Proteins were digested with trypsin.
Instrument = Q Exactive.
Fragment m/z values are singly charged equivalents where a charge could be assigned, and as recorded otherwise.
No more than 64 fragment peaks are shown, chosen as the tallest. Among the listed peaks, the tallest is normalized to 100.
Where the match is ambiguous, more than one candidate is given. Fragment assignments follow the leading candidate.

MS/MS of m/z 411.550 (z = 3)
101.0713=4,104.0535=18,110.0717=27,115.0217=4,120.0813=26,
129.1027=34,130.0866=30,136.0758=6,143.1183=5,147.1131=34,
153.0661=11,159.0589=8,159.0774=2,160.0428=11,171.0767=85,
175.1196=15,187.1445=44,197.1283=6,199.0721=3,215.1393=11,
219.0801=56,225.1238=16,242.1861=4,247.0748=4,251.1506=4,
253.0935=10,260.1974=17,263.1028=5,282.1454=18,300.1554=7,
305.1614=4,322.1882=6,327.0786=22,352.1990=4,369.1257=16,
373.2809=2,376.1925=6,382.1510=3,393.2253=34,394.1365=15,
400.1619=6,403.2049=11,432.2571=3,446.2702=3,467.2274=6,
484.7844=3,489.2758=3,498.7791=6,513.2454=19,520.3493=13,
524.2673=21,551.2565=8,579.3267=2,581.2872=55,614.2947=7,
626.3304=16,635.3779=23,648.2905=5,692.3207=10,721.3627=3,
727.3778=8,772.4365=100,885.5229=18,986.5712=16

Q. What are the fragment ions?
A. 147.11 (y1 +K), 260.20 (y2 +L), 373.28 (y3 +L), 187.14 (y3^2), 520.35 (y4 +F), 635.38 (y5 +D), 772.44 (y6 +H), 885.52 (y7 +L), 986.57 (y8 +T), 247.07 (b2 +DM), 129.10 (y1-H2O), 130.09 (y1-NH3), 242.19 (y2-H2O), 484.78 (y8-H2O^2), 219.08 (a2), 197.13 (internal TL-H2O), 215.14 (internal TL), 251.15 (internal LH), 253.09 (internal HD), 263.10 (internal DF), 352.20 (internal TLH), 400.16 (internal HDF), 467.23 (internal TLHD), 513.25 (internal LHDF), 104.05 (M immonium), 110.07 (H immonium), 120.08 (F immonium)

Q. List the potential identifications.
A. DMTLHDFLLK
Reliability: 99%
Other candidates: none found

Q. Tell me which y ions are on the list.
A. y1, y2, y3, y4, y5, y6, y7 and y8.

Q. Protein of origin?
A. Retrotransposon hot spot (RHS) protein, putative (3B10.235, Q584M5), residues 77 to 86.

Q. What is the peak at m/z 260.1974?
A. The ion observed at m/z 260.1974 is y2. It represents the last 2 residues (LK), charge 1+.